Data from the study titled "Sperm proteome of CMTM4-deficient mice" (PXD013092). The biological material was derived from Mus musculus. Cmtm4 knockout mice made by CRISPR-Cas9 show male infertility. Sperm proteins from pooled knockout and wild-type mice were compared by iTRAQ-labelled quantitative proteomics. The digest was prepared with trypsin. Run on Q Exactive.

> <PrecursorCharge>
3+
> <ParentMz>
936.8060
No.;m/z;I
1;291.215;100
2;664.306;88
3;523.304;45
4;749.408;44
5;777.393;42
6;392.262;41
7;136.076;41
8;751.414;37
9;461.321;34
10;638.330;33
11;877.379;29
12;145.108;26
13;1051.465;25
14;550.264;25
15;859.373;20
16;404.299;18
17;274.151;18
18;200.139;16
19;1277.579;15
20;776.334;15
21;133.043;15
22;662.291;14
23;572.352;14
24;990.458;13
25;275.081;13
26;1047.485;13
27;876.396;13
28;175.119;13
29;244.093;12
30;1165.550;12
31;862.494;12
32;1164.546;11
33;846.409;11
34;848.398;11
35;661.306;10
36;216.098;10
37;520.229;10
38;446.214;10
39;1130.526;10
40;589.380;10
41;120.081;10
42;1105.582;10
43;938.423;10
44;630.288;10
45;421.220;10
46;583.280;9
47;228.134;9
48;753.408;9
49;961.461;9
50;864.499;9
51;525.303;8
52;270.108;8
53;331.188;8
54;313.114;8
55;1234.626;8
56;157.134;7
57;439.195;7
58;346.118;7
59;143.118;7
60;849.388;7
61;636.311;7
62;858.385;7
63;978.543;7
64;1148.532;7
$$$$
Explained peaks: {"y1": 291.215, "y5": 749.408, "y3": 461.321, "b6": 877.379, "tag ion": 145.108, "b6-18": 859.373, "y2": 404.299, "b10": 1277.579, "b5": 776.334, "C(cam) immonium": 133.043, "b4": 662.291, "y4-17": 572.352, "b7": 990.458, "b8": 1047.485, "y6": 862.494, "b2": 446.214, "b9-18": 1130.526, "y4": 589.380, "y8": 1105.582, "b1": 331.188, "y9": 1234.626, "internal C[+57.0215]QG": 346.118, "a6": 849.388, "b9": 1148.532}
Best hit: [+144.1021]-WN[+0.9840]TDNTLGTEIAIEDQIC[+57.0215]QGLK[+144.1021], very likely
Formula: C115[13C]6H194N30[15N]2O42S
Calculated monoisotopic mass: 2807.3891 Da
Explained intensity: 40%
Backbone bonds with an ion: 17 of 21
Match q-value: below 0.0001
Taxon: Mus musculus
Order taken from the database: T3-D4, I11-I13, D15-Q16